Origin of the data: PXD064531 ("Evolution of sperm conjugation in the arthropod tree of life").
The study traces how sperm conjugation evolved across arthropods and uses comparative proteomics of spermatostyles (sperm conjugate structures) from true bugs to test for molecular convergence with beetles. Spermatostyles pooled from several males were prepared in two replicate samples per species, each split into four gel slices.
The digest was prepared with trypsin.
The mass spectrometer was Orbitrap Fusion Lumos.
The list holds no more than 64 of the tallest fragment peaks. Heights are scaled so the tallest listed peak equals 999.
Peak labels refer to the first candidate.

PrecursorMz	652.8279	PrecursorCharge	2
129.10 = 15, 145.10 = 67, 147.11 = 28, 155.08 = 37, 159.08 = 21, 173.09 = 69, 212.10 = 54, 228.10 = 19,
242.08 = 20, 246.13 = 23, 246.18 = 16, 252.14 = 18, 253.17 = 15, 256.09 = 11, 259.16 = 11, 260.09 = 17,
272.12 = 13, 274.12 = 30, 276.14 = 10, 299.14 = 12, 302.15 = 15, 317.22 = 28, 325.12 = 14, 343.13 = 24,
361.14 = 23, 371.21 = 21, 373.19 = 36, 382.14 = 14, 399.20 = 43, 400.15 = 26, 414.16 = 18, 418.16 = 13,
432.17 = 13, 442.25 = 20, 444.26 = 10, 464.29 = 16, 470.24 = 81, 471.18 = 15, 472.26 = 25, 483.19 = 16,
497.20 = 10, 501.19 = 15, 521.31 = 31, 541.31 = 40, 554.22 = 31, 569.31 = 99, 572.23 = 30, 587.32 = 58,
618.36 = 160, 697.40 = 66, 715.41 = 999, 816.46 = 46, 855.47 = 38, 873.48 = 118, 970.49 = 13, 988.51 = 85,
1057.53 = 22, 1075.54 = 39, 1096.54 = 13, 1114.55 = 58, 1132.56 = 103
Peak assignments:
- 715.41: y7+
- 618.36: y6+
- 873.48: y9+
- 1132.56: y12+
- 569.31: internal PPGFAV
- 988.51: y10+
- 470.24: internal PPGFA
- 173.09: b2+
- 145.10: a2+
- 1114.55: y12-H2O+
- 212.10: b3-H2O+
- 816.46: y8+
- 399.20: internal PPGF
- 1075.54: y11+
- 855.47: y9-H2O+
- 155.08: b2-H2O+
- 373.19: internal PGFA
- 521.31: y5+
- 572.23: b7-H2O+
- 317.22: y3+
- 147.11: y1+
- 472.26: internal PGFAV
- 361.14: internal TGSD
- 1057.53: y11-H2O+
- 159.08: internal TG
- 242.08: internal GSD-H2O
- 414.16: b5-H2O+
- 252.14: internal PPG
- 260.09: internal GSD
- 464.29: y4+
- 246.18: y2+
- 302.15: internal PGF
- 471.18: b6-H2O+
- 129.10: y1-H2O+
- 970.49: y10-H2O+
- 432.17: b5+
- 299.14: b4-H2O+
- 276.14: internal GFA
Best hit: ATGSDGTPPGFAVK
Confidence in the match: confident
Other possibilities: none
Modifications: none | Formula: C57H89N15O20 | Theoretical neutral mass: 1303.6408 Da | Mass error: +0.3 ppm | Explained intensity: 83% | Bonds covered: 12 of 13 | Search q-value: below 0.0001 | Observed mass: 1303.641 Da